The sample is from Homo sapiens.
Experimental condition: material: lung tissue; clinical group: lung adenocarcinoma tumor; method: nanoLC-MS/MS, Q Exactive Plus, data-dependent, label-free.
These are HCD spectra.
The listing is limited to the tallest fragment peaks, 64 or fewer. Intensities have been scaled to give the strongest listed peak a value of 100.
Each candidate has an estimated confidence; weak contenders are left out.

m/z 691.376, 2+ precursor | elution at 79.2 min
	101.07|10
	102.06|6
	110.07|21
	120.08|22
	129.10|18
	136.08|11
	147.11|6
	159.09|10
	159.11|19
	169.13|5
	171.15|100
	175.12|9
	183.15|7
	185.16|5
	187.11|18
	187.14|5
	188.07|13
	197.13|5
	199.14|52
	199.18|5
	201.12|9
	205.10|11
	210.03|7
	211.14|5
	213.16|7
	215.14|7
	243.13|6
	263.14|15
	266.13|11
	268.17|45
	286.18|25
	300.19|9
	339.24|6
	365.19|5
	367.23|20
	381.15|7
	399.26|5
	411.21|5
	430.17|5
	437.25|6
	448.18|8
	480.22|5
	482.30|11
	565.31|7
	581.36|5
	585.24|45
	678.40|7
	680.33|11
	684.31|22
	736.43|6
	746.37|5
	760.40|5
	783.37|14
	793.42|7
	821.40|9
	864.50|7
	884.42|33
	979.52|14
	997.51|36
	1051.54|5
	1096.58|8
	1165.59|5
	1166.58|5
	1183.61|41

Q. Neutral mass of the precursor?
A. Take the m/z, subtract 1.00728, multiply what remains by 2, and you get 1380.737 Da.

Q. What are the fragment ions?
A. y1 205.10, y3 448.18, y4 585.24, y5 684.31, y6 783.37, y7 884.42, y8 997.51, y9 1096.58, y10 1183.61, b2 199.14, b3 286.18, y3-H2O 430.17, y10-H2O 1165.59, y10-NH3 1166.58, b3-H2O 268.17, b4-H2O 367.23, b6-H2O 581.36, a2 171.15, VS-CO internal 159.11, VL-CO internal 185.16, VS internal 187.11, LT-CO internal 187.14, LT-H2O internal 197.13, TV internal 201.12, VL internal 213.16, LT internal 215.14, HQ internal 266.13, SVL internal 300.19, VHQ internal 365.19, HQD internal 381.15, VSVL internal 399.26, TVVH internal 437.25, VHQD internal 480.22, imm(Q) 101.07, imm(H) 110.07, imm(W) 159.09

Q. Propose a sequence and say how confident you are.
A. VVSVLTVVHQDW, secure

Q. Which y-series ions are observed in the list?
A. y1, y3, y4, y5, y6, y7, y8, y9 and y10.

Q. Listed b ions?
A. b2 and b3.